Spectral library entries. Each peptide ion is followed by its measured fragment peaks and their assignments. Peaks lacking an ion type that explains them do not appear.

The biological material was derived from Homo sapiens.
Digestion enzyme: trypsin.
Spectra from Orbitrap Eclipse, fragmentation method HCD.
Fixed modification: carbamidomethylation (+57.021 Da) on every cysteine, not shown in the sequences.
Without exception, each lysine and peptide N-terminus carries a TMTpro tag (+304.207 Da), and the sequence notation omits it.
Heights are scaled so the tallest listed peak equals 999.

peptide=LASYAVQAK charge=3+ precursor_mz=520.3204
136.075,665 Imm-Y
143.118,57 AV-CO internal
171.112,37 AV internal
172.108,29 QA-CO internal
200.102,23 QA internal
226.163,74 y1++
228.134,77 VQ internal
261.682,57 y2++
305.214,205 cleaved tag
390.303,91 a1+
418.298,312 b1+
451.319,919 y1+
489.335,335 b2+
522.356,853 y2+
548.372,83 a3+
558.356,513 b3-H2O+
576.367,858 b3+
632.404,56 y3-H2O+
633.388,288 y3-NH3+
650.415,314 y3+
711.435,245 a4+
721.419,259 b4-H2O+
739.430,931 b4+
749.483,55 y4+
782.472,91 a5+
810.467,999 b5+
909.534,115 b6+
Conf.: 0.99

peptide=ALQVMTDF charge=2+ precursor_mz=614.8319
120.081,128 Imm-F
166.086,128 y1+
189.087,78 TD-CO internal
215.085,32 MT-H2O internal
217.082,132 TD internal
233.095,43 MT internal
281.113,80 y2+
305.215,45 cleaved tag
348.122,34 MTD internal
348.257,41 a1+
376.251,332 b1+
461.340,32 a2+
489.336,443 b2+
589.399,71 a3+
617.394,999 b3+
688.468,81 a4+
699.433,27 b4-NH3+
716.463,421 b4+
847.503,76 b5+
Conf.: 0.99